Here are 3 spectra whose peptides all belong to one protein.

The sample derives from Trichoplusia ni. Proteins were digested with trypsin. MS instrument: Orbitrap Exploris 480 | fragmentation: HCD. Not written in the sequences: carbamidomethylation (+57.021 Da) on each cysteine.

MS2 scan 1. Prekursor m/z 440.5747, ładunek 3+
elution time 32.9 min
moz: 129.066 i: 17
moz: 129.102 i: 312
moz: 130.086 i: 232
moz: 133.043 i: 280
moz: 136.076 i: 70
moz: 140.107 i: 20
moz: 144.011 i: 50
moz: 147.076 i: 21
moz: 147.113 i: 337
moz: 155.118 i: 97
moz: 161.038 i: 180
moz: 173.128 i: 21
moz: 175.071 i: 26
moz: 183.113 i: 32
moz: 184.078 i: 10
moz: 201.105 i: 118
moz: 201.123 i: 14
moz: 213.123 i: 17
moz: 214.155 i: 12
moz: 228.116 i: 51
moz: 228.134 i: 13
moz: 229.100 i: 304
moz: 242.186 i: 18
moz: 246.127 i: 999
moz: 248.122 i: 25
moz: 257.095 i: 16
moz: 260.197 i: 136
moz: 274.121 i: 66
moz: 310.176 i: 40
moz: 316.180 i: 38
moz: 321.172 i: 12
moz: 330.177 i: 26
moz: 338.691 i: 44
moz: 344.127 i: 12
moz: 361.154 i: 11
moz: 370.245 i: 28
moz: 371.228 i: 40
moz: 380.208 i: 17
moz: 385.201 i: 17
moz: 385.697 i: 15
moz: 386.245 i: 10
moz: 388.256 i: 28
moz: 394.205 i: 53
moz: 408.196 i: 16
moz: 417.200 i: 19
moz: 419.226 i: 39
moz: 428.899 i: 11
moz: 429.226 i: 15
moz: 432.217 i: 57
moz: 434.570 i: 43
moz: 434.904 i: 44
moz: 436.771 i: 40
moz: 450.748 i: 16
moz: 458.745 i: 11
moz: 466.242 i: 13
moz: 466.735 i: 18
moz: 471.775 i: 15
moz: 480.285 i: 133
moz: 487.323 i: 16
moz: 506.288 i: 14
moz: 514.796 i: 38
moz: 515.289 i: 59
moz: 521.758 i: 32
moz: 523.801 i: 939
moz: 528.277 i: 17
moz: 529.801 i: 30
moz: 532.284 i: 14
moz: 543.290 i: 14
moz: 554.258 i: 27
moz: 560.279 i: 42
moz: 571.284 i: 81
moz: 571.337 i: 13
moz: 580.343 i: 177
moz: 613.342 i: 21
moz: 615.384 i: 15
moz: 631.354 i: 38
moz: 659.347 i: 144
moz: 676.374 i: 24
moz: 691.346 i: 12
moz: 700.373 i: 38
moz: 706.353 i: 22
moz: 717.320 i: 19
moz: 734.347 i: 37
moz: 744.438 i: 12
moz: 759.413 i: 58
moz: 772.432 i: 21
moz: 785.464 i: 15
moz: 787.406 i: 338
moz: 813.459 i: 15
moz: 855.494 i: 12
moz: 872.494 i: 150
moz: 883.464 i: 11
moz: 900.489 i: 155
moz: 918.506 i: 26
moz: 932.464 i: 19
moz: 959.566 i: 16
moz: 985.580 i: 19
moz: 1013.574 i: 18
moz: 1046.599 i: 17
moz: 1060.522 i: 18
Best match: CISSTRQVQIK
Assignment confidence: high
Annotated peaks: 147.113 -> y1 +K; 260.197 -> y2 +I; 388.256 -> y3 +Q; 487.323 -> y4 +V; 615.384 -> y5 +Q; 386.245 -> y6++ +R; 436.771 -> y7++ +T; 959.566 -> y8 +S; 480.285 -> y8++; 1046.599 -> y9 +S; 523.801 -> y9++; 580.343 -> y10++ +I; 274.121 -> b2 +CI; 361.154 -> b3 +S; 417.200 -> b7++; 932.464 -> b8 +V; 466.735 -> b8++; 1060.522 -> b9 +Q; 129.102 -> y1-H2O; 130.086 -> y1-NH3; 242.186 -> y2-H2O; 370.245 -> y3-H2O; 371.228 -> y3-NH3; 471.775 -> y8-NH3++; 514.796 -> y9-H2O++; 515.289 -> y9-NH3++; 571.337 -> y10-H2O++; 408.196 -> b7-H2O++; 521.758 -> b9-H2O++; 133.043 -> a1; 246.127 -> a2; 434.570 -> p-H2O+++; 434.904 -> p-NH3+++; 147.076 -> int. SS-CO; 173.128 -> int. IS-CO; 175.071 -> int. SS; 183.113 -> int. IS-H2O; 201.123 -> int. IS; 228.134 -> int. QV; 432.217 -> int. SSTR

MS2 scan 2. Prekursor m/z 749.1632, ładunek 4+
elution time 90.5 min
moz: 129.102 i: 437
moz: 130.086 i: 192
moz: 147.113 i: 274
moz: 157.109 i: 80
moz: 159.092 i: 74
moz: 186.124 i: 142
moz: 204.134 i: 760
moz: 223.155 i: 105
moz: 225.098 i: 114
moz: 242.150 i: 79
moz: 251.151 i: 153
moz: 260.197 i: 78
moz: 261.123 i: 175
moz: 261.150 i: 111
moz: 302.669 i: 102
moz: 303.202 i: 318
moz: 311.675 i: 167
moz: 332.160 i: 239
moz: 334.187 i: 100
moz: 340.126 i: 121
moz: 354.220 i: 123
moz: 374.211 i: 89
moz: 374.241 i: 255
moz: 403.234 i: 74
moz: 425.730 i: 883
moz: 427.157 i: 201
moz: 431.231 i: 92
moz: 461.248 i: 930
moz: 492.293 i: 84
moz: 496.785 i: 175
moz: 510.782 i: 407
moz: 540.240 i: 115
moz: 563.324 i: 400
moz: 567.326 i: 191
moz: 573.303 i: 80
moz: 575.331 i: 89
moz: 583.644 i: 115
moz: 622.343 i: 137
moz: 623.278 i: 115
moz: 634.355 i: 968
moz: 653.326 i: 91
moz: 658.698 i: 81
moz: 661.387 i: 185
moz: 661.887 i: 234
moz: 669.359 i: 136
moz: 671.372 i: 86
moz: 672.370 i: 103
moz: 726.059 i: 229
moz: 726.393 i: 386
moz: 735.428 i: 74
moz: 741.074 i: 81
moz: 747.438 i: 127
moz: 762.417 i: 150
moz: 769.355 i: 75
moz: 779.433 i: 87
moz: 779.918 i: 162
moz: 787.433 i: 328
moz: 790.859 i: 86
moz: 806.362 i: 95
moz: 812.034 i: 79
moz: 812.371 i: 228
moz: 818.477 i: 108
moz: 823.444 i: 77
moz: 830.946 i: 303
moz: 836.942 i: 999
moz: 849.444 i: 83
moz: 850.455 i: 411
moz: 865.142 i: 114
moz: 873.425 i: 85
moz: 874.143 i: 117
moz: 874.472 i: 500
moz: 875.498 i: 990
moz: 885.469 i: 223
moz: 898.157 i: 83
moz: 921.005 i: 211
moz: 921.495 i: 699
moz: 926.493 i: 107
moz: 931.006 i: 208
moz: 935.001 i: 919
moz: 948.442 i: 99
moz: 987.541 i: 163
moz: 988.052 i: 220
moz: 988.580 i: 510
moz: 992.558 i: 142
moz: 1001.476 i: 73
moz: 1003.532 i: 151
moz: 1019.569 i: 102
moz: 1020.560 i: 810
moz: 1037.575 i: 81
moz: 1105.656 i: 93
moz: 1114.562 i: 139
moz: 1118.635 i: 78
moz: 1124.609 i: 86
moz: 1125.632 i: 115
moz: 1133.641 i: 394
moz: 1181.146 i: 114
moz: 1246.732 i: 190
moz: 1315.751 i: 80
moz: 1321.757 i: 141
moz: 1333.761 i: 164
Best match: RHINTIDAVLISHSDPVHLGALPYAVGK
Assignment confidence: high
Annotated peaks: 147.113 -> y1 +K; 204.134 -> y2 +G; 303.202 -> y3 +V; 374.241 -> y4 +A; 634.355 -> y6 +PY; 747.438 -> y7 +L; 818.477 -> y8 +A; 875.498 -> y9 +G; 988.580 -> y10 +L; 1125.632 -> y11 +H; 563.324 -> y11++; 1321.757 -> y13 +PV; 661.387 -> y13++; 762.417 -> y15++ +SD; 830.946 -> y16++ +H; 931.006 -> y18++ +IS; 987.541 -> y19++ +L; 658.698 -> y19+++; 261.150 -> b4++; 622.343 -> b5 +T; 311.675 -> b5++; 735.428 -> b6 +I; 850.455 -> b7 +D; 425.730 -> b7++; 921.495 -> b8 +A; 461.248 -> b8++; 1020.560 -> b9 +V; 510.782 -> b9++; 1133.641 -> b10 +L; 567.326 -> b10++; 1246.732 -> b11 +I; 1333.761 -> b12 +S; 779.433 -> b14++ +HS; 836.942 -> b15++ +D; 885.469 -> b16++ +P; 935.001 -> b17++ +V; 1003.532 -> b18++ +H; 669.359 -> b18+++; 726.059 -> b20+++ +LG; 787.433 -> b22+++ +AL; 874.143 -> b24+++ +PY; 129.102 -> y1-H2O; 130.086 -> y1-NH3; 186.124 -> y2-H2O; 302.669 -> b5-H2O++; 1315.751 -> b12-H2O; 926.493 -> b17-NH3++; 992.558 -> a9; 223.155 -> int. HI-CO; 225.098 -> int. SH; 242.150 -> int. LGA; 251.151 -> int. HI; 261.123 -> int. PY; 332.160 -> int. PYA; 334.187 -> int. PVH; 340.126 -> int. HSD; 427.157 -> int. SHSD; 431.231 -> int. PYAV; 575.331 -> int. PVHLGA; 661.887 -> y13++ iso1; 726.393 -> b20+++ iso1

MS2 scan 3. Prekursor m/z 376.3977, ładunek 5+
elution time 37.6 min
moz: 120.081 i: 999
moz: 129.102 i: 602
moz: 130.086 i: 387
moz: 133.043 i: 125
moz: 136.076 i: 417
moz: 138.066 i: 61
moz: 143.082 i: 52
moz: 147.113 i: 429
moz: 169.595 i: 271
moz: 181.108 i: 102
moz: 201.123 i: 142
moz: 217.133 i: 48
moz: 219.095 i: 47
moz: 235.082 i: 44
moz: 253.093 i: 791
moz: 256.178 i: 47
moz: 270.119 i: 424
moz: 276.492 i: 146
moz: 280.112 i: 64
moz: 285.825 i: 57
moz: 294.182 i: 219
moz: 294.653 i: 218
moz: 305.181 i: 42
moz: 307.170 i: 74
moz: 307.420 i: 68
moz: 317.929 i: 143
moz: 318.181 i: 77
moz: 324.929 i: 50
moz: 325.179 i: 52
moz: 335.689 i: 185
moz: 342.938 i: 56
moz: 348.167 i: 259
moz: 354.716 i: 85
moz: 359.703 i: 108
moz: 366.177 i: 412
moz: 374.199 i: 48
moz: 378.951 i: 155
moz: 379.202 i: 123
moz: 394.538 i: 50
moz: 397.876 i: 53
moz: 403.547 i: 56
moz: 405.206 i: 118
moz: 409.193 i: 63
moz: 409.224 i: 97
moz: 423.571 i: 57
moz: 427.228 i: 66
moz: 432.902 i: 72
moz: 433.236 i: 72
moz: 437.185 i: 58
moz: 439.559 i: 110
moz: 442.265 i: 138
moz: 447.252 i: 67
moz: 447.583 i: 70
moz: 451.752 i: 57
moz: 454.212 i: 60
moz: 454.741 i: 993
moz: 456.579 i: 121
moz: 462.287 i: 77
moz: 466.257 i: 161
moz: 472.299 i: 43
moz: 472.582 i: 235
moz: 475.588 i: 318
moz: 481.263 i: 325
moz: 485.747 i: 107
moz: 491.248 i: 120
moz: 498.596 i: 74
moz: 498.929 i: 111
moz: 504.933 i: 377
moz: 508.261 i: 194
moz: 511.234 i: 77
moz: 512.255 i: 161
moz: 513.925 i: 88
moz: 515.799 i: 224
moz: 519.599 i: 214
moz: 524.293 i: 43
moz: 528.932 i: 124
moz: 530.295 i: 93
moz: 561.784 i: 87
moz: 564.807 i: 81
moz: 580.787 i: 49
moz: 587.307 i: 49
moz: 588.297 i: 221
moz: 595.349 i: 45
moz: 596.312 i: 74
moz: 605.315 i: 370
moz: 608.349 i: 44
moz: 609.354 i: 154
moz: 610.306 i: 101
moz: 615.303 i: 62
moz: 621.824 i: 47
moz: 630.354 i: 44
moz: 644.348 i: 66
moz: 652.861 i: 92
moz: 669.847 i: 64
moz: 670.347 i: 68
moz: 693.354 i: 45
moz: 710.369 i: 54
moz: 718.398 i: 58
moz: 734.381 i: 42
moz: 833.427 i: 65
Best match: HDIPVRHDVRAAGCFK
Assignment confidence: high
Annotated peaks: 147.113 -> y1 +K; 294.182 -> y2 +F; 454.212 -> y3 +C; 511.234 -> y4 +G; 405.206 -> y7++ +RAA; 454.741 -> y8++ +V; 512.255 -> y9++ +D; 580.787 -> y10++ +H; 439.559 -> y11+++ +R; 472.582 -> y12+++ +V; 504.933 -> y13+++ +P; 253.093 -> b2 +HD; 366.177 -> b3 +I; 718.398 -> b6 +PVR; 359.703 -> b6++; 285.825 -> b7+++ +H; 485.747 -> b8++ +D; 409.224 -> b10+++ +VR; 432.902 -> b11+++ +A; 456.579 -> b12+++ +A; 475.588 -> b13+++ +G; 528.932 -> b14+++ +C; 129.102 -> y1-H2O; 130.086 -> y1-NH3; 437.185 -> y3-NH3; 219.095 -> y3-NH3++; 235.082 -> b2-H2O; 348.167 -> b3-H2O; 143.082 -> int. AA; 256.178 -> int. VR; 409.193 -> int. RHD; 508.261 -> int. VRHD; 605.315 -> int. PVRHD; 120.081 -> imm(F); 133.043 -> imm(C(cam)); 433.236 -> b11+++ iso1

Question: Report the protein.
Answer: Cleavage and polyadenylation specificity factor subunit 2 (LOC113492478, A0A7E5VBS3).

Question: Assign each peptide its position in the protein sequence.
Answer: RHINTIDAVLISHSDPVHLGALPYAVGK (50-77), HDIPVRHDVRAAGCFK (438-453), CISSTRQVQIK (519-529).

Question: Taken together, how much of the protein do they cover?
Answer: 55 of its 735 residues (7%).